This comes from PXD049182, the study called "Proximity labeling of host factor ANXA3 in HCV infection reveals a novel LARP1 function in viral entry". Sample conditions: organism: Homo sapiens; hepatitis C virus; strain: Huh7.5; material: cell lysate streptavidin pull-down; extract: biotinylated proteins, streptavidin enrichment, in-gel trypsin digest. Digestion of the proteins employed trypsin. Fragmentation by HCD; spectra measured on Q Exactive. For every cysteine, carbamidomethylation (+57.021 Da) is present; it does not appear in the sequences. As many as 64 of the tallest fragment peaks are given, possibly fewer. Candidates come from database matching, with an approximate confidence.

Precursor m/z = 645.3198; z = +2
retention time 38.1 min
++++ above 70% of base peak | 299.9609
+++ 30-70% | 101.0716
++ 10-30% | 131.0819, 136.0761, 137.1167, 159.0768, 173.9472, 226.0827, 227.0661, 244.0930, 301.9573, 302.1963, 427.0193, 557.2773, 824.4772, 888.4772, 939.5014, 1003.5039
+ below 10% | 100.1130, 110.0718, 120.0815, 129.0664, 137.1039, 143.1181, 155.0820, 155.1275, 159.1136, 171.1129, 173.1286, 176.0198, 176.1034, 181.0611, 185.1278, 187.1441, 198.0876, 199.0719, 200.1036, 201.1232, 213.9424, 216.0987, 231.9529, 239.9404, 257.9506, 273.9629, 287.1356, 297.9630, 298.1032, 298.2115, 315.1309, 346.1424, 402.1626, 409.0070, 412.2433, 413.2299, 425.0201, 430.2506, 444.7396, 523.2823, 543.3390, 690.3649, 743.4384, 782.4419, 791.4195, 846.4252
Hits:
- SAQDPTM(+15.99)LQFK(+8.01): 0.99
Mass error: +2.9 ppm; Matched intensity: 43%; Cleavages seen: 8 of 10; From protein: Cingulin (CGN, Q9P2M7); Stretches of unproven order: S1-A2, T6-M7
Peak assignments:
155.1275: y1
302.1963: y2
430.2506: y3
543.3390: y4
791.4195: y6
888.4772: y7
444.7396: y7^2
1003.5039: y8
159.0768: b2
287.1356: b3
402.1626: b4
137.1167: y1-H2O
412.2433: y3-H2O
413.2299: y3-NH3
824.4772: y7-CH4SO
939.5014: y8-CH4SO
557.2773: y9-H2O^2
131.0819: a2
315.1309: int. AQD
346.1424: int. PTM(+15.99)
101.0716: Imm-Q
120.0815: Imm-F